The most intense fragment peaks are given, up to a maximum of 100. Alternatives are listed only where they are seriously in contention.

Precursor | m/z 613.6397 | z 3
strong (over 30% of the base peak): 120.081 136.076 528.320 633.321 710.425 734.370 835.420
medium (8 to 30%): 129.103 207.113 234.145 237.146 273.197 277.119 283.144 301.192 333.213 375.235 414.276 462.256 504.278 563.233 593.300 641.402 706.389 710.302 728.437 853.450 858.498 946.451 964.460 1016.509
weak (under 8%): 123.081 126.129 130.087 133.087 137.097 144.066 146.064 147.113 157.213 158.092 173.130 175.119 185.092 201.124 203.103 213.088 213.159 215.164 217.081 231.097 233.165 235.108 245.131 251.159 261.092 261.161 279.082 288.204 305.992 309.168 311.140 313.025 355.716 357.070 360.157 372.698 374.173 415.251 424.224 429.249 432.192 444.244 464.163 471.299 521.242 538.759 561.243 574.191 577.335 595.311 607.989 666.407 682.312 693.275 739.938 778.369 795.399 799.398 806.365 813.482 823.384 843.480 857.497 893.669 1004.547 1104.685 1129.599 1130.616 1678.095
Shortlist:
1. MM(+15.99)ANVFIYFIMEVSK, probability 0.60
2. M(+15.99)MANVFIYFIMEVSK, probability 0.30
Protein match: N-acetyllactosaminide beta-1,3-N-acetylglucosaminyltransferase 2 (B3GNT2, Q9NY97)
Position in protein: 15-29
Measured neutral mass: 1837.897 Da
Peaks accounted for under the best match: imm F at 120.081, y1-H2O at 129.103, y1-NH3 at 130.087, imm Y at 136.076, y1 at 147.113, y2 at 234.145, b2 at 279.082, y3 at 333.213, int. MEV at 360.157, int. IME at 374.173, int. FIY at 424.224, int. M(+15.99)ANV at 432.192, y4-H2O at 444.244, y4 at 462.256, b4 at 464.163, int. FIME at 521.242, b5 at 563.233, y5 at 593.300, b6-NH3 at 693.275, y6 at 706.389, b6 at 710.302, b7-NH3 at 806.365, b7 at 823.384, y7 at 853.450, y8 at 1016.509, y9 at 1129.599

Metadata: The material is from Homo sapiens. Fragmentation by HCD.